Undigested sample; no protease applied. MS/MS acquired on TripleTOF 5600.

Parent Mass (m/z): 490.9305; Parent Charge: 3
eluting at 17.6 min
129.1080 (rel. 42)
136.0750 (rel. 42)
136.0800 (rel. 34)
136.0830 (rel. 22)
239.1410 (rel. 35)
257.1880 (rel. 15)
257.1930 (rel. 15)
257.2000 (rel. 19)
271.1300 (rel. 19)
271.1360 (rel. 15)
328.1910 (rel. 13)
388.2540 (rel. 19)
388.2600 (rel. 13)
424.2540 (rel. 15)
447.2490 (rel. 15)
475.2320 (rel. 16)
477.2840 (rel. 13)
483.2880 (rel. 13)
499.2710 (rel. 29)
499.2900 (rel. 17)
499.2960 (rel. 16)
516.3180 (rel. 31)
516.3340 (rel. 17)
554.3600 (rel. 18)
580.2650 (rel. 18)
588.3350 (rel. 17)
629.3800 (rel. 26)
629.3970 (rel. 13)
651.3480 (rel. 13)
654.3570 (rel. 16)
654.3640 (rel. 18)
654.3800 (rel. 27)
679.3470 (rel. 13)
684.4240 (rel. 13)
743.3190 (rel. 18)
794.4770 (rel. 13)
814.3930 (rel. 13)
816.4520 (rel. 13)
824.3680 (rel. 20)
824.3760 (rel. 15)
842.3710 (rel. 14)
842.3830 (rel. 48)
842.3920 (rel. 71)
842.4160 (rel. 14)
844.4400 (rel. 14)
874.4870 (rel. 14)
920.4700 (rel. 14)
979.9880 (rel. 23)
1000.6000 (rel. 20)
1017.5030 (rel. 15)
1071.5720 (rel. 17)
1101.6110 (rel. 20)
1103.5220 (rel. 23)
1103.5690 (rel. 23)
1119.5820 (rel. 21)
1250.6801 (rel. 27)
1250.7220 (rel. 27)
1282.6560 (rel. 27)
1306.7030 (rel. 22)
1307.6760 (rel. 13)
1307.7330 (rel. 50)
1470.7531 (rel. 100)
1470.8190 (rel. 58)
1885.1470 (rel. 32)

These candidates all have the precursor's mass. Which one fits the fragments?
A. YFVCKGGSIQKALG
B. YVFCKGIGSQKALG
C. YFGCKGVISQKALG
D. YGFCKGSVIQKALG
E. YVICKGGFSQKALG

It's D: YGFCKGSVIQKALG.

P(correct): 0.99
Annotation:
ion	m/z
Imm-Y	136.0750
y4	388.2540
y5-NH3	499.2900
y5	516.3180
y6	629.3970
y13++	654.3640
b7	743.3190
a8	814.3930
b8-H2O	824.3760
b8	842.3830
y10	1000.6000
y12	1250.6801
b12	1282.6560
y13	1307.7330